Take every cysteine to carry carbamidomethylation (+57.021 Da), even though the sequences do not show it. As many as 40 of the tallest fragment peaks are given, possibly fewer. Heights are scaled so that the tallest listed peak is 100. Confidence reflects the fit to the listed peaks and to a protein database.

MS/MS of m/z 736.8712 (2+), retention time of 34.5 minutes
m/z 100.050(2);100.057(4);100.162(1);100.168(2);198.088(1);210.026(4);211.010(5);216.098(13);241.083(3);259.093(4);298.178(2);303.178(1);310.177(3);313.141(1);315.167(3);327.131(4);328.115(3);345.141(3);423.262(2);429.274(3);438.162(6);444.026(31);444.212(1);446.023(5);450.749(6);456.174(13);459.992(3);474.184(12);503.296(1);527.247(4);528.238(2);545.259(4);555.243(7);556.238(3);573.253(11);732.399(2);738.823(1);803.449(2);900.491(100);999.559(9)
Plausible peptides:
1. EESQVPATQTVQR [very strong]
Mods: none; Matched intensity: 70%; Backbone bonds with an ion: 6 of 12; Protein match: A-kinase anchor protein 12 (Akap12, Q5QD51); Protein positions: 1031-1043; Measured neutral mass: 1471.728 Da; Order not fixed by the main ion series: S3-Q4, P6-A7, T8-Q9, T10-V11, Q12-R13
Identified fragments:
198.088 → internal SQ-H2O
216.098 → internal SQ
241.083 → b2-H2O
259.093 → b2
303.178 → y2
315.167 → internal SQV
327.131 → internal ESQ-H2O
328.115 → b3-H2O
345.141 → internal ESQ
444.212 → internal ESQV
450.749 → y8++
456.174 → b4-H2O
474.184 → b4
503.296 → y4
545.259 → a5
555.243 → b5-H2O
573.253 → b5
732.399 → y6
900.491 → y8
999.559 → y9

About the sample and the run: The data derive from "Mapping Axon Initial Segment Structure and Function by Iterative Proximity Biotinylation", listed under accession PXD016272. This sample is of Rattus norvegicus origin. Conditions of this sample: strain: Sprague-Dawley; material: primary hippocampal neurons; extract: streptavidin pull-down of biotinylated proteins. The protease here was trypsin. Acquired with HCD fragmentation.